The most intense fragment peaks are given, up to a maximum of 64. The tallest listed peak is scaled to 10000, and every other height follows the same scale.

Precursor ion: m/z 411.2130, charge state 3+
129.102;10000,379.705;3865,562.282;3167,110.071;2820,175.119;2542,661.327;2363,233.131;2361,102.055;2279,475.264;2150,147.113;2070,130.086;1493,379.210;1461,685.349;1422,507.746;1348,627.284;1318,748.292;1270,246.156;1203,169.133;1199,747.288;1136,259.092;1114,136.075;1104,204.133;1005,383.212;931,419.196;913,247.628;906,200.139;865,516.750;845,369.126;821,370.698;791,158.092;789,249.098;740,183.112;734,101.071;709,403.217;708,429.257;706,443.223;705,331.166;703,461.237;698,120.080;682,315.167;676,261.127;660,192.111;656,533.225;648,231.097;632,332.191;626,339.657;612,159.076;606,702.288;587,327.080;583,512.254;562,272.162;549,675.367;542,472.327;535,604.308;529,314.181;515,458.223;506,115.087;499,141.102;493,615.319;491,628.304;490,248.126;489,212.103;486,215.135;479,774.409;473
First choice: AKEELGEGS(fo)RK, probability 0.85
Mods: formylation on S9
Formula: C50H86N16O20
Intensity explained: 36%
Bond coverage: 6 of 10
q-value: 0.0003
Source protein: Trimeric intracellular cation channel type A (Tmem38a, Q3TMP8)
Residues: 281-291
Organism: Mus musculus
Order taken from the database: A1-K2, G8-R10
Peak annotations: 102.055 (immonium E); 129.102 (y1-18); 130.086 (y1-17); 147.113 (y1); 183.112 (b2-17); 200.139 (b2); 331.166 (y6(2+)); 443.223 (y8-18(2+)); 458.223 (b4); 475.264 (y4); 507.746 (y9-18(2+)); 516.750 (y9(2+)); 604.308 (y5); 661.327 (y6); 774.409 (y7)

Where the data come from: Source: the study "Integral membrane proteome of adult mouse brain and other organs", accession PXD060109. Sample species: Mus musculus. The sample: genotype: wild type; material: heart; extract: integral membrane fraction (carbonate-extracted); time: adult. Proteins were subjected to digestion with trypsin.